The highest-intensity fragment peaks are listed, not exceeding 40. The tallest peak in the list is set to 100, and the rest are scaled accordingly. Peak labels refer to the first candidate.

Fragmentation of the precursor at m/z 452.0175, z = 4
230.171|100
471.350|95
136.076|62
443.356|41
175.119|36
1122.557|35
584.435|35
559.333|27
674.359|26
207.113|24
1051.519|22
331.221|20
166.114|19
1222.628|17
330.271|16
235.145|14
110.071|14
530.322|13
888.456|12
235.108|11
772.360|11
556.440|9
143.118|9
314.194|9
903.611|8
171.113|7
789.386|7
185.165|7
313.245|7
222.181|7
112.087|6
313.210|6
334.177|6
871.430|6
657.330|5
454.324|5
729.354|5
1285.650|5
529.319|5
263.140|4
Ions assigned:
ion	m/z
y1 +R	175.119
y2 +R	331.221
y2^2	166.114
y4 +LD	559.333
y5 +D	674.359
y6 +D	789.386
y7 +V	888.456
y8 +Y	1051.519
y9 +A	1122.557
b2 +(tmt)-KL	471.350
b3 +I	584.435
y2-18	313.210
y2-17	314.194
y5-17	657.330
y6-17	772.360
y7-17	871.430
b2-17	454.324
a1	330.271
a2	443.356
a3	556.440
VA-28 internal	143.118
VA internal	171.113
AY-28 internal	207.113
AY internal	235.108
YV-28 internal	235.145
YV internal	263.140
VAY internal	334.177
immonium R-17	112.087
immonium Y	136.076
cleaved tag	230.171
Interpretation: (tmt)-KLIVAYVDDLDRR - 0.99
Cleavages seen: 10 of 12
Protein: Transcription elongation regulator 1 (TCERG1, O14776)
Species: Homo sapiens
Measured neutral mass: 1804.041 Da
Residues whose order the peaks leave open: K1-L2, L10-D11

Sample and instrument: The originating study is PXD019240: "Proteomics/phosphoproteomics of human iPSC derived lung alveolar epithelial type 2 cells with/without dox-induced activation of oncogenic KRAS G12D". The biological material was derived from Homo sapiens. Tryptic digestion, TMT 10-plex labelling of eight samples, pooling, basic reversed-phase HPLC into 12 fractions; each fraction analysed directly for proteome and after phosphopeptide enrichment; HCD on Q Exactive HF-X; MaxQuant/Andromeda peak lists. Sample conditions: strain: iPSC line with NKX2-1 GFP and SFTPC tdTomato reporters; material: iPSC-derived alveolar epithelial type 2 cells; genotype: doxycycline-inducible KRAS G12D in AAVS1; extract: whole proteome; tmt mix: doxycycline vs vehicle. Digestion enzyme: trypsin. Instrument | Q Exactive HF-X. Processing: isotope clusters collapsed and converted to charge 1; other peaks left as measured.